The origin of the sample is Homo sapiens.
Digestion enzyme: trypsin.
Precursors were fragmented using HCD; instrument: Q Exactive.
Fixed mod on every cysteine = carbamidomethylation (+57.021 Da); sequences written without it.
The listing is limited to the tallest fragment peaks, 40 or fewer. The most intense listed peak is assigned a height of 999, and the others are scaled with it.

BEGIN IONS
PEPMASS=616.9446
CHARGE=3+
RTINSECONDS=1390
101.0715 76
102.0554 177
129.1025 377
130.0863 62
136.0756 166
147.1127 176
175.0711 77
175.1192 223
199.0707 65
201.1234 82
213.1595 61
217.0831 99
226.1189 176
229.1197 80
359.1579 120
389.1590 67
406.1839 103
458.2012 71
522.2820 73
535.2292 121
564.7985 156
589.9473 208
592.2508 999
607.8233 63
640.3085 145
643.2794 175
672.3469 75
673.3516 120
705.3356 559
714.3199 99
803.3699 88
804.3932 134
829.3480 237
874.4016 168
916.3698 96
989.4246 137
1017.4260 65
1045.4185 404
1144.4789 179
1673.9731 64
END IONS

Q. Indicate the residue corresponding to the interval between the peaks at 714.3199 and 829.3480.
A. That is a gap of 115.0281, so it matches aspartate (D) (residue mass 115.0269).

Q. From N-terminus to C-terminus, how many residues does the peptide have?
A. Number of residues: 17.

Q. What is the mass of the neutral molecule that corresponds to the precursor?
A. In daltons, 1847.812, from (m/z − 1.00728) × 3.

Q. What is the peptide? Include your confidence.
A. {"ARDDGQADSEVLGECAR": 0.99}

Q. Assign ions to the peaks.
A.
- immonium Q, 101.0715
- immonium E, 102.0554
- y1, 175.1192
- int(SE-H2O), 199.0707
- int(EV-CO), 201.1234
- int(VL), 213.1595
- int(SE), 217.0831
- int(EV), 229.1197
- y3-NH3, 389.1590
- y3, 406.1839
- b4, 458.2012
- y4, 535.2292
- y5, 592.2508
- b6, 643.2794
- y6, 705.3356
- b7, 714.3199
- y7, 804.3932
- b8, 829.3480
- b9, 916.3698
- a10, 1017.4260
- b10, 1045.4185
- b11, 1144.4789

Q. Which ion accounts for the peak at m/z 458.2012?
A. The peak at m/z 458.2012 is assigned to b4, which represents the first 4 residues (ARDD), charge 1+.